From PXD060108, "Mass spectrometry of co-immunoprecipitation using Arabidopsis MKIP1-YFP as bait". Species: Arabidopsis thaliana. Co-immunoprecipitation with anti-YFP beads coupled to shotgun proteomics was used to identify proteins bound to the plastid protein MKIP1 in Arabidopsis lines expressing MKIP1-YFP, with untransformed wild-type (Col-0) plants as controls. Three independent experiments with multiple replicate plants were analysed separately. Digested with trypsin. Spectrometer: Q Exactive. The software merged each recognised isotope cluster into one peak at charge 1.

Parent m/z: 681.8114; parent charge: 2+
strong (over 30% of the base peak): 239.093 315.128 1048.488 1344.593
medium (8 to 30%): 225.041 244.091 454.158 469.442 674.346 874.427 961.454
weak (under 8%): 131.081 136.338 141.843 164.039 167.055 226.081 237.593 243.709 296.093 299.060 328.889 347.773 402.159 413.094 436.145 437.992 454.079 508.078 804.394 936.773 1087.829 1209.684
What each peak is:
- 674.346: y7+
- 874.427: y9+ +AE
- 961.454: y10+ +S
- 1048.488: y11+ +S
- 244.091: b2+ +QD
- 315.128: b3+ +A
- 402.159: b4+ +S
- 226.081: b2-H2O+
Best match: QDASSAENAGGEVK
Confidence: good
Alternatives: none close
PTMs: none; Theoretical neutral mass: 1361.6059 Da; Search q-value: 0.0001; Order not shown by the fragments: Q1-D2, A6-E7, N8-K14